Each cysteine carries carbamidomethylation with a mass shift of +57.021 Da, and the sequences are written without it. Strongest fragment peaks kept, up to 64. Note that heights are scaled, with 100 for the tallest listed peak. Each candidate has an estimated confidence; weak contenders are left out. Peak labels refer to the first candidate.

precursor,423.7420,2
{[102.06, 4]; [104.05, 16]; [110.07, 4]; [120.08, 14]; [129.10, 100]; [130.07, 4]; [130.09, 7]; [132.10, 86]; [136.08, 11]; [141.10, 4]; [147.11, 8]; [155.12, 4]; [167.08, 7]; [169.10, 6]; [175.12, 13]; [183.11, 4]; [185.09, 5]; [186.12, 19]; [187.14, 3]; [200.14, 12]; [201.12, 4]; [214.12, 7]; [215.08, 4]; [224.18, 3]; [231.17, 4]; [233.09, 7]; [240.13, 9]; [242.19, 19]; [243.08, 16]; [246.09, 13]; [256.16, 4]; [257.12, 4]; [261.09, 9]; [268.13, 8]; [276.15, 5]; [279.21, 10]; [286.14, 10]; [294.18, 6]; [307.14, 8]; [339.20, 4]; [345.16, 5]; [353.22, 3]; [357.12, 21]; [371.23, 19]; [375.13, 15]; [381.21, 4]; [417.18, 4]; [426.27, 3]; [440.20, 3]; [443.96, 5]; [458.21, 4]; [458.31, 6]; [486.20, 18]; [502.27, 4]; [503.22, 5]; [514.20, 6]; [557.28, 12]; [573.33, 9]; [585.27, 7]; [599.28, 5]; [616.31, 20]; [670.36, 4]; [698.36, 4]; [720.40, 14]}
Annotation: imm. E at 102.06; imm. M at 104.05; y1 at 132.10; b2-H2O at 224.18; y2 at 231.17; b2 at 242.19; internal-MNV at 345.16; b3-H2O at 353.22; internal-EMN-H2O at 357.12; b3 at 371.23; internal-EMN at 375.13; b4 at 502.27; internal-KEMN at 503.22; b5-NH3 at 599.28; b5 at 616.31; b6-NH3 at 698.36
Best candidate: LKEMNVI (90%)
Modified residues: none
Calculated mass: 845.4681 Da
Error: +1.6 ppm
Share of listed intensity explained: 34%
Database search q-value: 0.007
Precursor neutral mass: 845.469 Da
Stretches of unproven order: L1-K2

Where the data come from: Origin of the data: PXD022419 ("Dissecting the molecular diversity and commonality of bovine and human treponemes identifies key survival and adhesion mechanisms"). The digestion used trypsin. Instrument used: Q Exactive.